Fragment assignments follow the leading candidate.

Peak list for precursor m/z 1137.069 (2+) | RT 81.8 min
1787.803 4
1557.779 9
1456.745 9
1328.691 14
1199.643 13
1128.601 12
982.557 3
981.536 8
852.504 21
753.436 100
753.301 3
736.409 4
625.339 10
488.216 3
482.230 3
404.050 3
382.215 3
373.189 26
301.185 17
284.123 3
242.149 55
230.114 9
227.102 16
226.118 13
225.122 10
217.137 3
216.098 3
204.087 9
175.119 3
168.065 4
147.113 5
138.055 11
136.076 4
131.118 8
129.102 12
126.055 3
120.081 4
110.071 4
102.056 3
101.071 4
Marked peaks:
147.113,y1
301.185,y3
753.436,y7
852.504,y8
981.536,y9
1128.601,y10
1199.643,y11
1328.691,y12
1456.745,y13
1557.779,y14
242.149,b2
373.189,b3
129.102,y1-H2O
736.409,y7-NH3
225.122,b2-NH3
226.118,internal PQ
230.114,internal TQ
382.215,internal PQR
488.216,internal QMLD
101.071,immonium Q
102.056,immonium E
120.081,immonium F
Likeliest peptide: IQMLDDTQEAFEVPQRAPGK, probability 99%
Modifications: none | Neutral mass: 2272.123 Da | Order taken from the database: I1-Q2, L4-D6, P14-A17, P18-G19

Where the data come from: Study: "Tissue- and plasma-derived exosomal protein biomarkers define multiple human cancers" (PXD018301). Species in the dataset: Homo sapiens and Mus musculus. The study profiles the proteome of exosomes and exomeres from cancer cell lines, tissue explants, plasma and other bodily fluids to find pan-exosome markers and cancer-specific exosomal protein biomarkers. Recorded for this sample: strain: Pan02 (pancreatic cancer cell line); material: exosomes from cell culture supernatant; extract: sequential ultracentrifugation, tryptic digest. Digested with trypsin. For these spectra the fragmentation method was HCD.